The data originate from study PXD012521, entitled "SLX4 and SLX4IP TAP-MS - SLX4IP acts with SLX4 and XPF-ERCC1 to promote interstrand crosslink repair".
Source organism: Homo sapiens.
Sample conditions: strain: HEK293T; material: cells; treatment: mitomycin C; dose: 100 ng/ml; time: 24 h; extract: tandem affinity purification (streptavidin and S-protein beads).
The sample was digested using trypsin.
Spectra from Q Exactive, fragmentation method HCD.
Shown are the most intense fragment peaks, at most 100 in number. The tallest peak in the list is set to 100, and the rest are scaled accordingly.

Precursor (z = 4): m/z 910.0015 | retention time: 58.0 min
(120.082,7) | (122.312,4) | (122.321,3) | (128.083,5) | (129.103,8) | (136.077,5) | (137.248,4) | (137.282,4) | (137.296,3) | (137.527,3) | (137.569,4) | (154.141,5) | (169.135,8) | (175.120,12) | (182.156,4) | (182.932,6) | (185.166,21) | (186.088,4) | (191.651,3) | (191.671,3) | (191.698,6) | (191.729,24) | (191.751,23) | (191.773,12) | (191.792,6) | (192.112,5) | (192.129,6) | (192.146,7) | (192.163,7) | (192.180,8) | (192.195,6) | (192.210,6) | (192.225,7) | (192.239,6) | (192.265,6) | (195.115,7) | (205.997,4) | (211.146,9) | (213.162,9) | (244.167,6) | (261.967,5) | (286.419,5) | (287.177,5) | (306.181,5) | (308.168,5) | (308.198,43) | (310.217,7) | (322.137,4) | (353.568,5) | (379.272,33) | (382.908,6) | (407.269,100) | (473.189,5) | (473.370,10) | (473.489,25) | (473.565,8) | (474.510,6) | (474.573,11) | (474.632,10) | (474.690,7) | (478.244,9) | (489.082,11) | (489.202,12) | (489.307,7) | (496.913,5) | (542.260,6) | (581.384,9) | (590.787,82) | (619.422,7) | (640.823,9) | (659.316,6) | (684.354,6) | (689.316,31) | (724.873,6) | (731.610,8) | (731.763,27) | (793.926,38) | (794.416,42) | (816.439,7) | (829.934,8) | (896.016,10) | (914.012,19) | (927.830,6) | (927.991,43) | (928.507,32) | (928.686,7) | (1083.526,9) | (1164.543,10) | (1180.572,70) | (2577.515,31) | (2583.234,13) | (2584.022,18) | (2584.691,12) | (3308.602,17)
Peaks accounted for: y1 +R (175.120), y9 (1083.526), y9^2 (542.260), y10 +P (1180.572), y10^2 (590.787), y14^2 (793.926), b2 +LV (213.162), b3 +P (310.217), b4 +P (407.269), b6 +LV (619.422), a2 (185.166), a4 (379.272), internal PPL (308.198)
Assignment: LVPPLVPQRPAQGLMQEPVPPLVPPEHSELSER
Match probability: 90%
PTMs: none; Elemental formula: C164H266N44O47S; Intensity explained: 36%; Cleavages seen: 8 of 32; Taxon: Homo sapiens